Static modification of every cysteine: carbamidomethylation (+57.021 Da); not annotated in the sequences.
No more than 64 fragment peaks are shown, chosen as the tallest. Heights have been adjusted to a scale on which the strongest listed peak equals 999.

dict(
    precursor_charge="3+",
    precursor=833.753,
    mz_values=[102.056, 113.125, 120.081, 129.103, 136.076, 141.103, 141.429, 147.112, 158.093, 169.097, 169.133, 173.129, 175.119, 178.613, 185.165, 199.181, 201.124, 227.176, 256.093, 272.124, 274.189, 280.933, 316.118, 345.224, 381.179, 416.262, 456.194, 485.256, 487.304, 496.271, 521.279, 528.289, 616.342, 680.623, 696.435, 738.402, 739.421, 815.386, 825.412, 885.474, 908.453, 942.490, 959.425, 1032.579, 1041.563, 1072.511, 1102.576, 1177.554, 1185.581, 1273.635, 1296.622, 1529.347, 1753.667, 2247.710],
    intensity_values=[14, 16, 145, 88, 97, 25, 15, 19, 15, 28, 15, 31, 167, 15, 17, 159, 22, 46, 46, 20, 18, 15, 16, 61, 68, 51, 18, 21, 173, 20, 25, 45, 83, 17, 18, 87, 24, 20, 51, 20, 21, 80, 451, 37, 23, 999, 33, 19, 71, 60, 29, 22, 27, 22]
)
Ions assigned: 1072.511 [y10]; 959.425 [y9]; 487.304 [y5]; 175.119 [y1]; 199.181 [a2]; 120.081 [Imm-F]; 738.402 [b7]; 616.342 [y6]; 942.490 [b9]; 1185.581 [y11]; 345.224 [y3]; 416.262 [y4]; 227.176 [b2]; 173.129 [internal SI-CO]; 1041.563 [b10]; 201.124 [internal SI]; 485.256 [b4]; 885.474 [b8]; 272.124 [internal GVD]; 274.189 [y2]; 158.093 [y1-NH3]; 102.056 [Imm-E]
Peptide call: IIEEGPVFGVDASIIN(-17.03)DMEAAAVR, 0.70; none of these, 0.30

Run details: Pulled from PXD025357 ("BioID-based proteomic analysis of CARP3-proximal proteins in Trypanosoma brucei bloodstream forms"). The biological source of the sample is Trypanosoma brucei. Experimental condition: material: cells; time: bloodstream form. Proteolytic enzyme: trypsin. Instrument: Q Exactive. Charge deconvolution was applied to those fragments whose charge was readable.